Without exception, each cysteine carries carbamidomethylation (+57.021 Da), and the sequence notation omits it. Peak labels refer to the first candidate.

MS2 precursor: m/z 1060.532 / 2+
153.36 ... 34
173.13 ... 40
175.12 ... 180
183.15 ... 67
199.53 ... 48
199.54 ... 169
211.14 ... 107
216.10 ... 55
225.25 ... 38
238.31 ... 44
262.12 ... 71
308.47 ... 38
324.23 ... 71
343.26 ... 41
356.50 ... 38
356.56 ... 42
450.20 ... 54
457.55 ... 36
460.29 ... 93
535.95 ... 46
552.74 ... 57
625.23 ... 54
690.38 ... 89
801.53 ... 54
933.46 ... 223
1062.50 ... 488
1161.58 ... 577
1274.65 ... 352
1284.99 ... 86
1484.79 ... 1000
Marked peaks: 175.12 = y1 | 460.29 = y4 | 690.38 = y6 | 933.46 = y8 | 1062.50 = y9 | 1161.58 = y10 | 1274.65 = y11 | 1484.79 = y13 | 183.15 = int(PL-CO) | 211.14 = int(PL) | 216.10 = int(NT) | 262.12 = int(FN) | 324.23 = int(PLL) | 450.20 = int(SFNT)
Rank 1: ASFNTDPLLVENETEALTR, strong, 90%
Modified residues: none; Molecular formula: C91H146N24O34; Matched intensity: 80%; Bonds covered: 8 of 18; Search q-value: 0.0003; Protein: Putative monocarboxylate transporter (A0A3Q0KRH5); Location: 276-294; Residues whose order the peaks leave open: A1-D6, P7-L8, N12-E13, T14-E15, A16-T18

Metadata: The biological material was derived from Schistosoma mansoni. Sample details: material: esophageal fragment; time: adult, 45 days after mouse infection. Proteolytic enzyme: trypsin.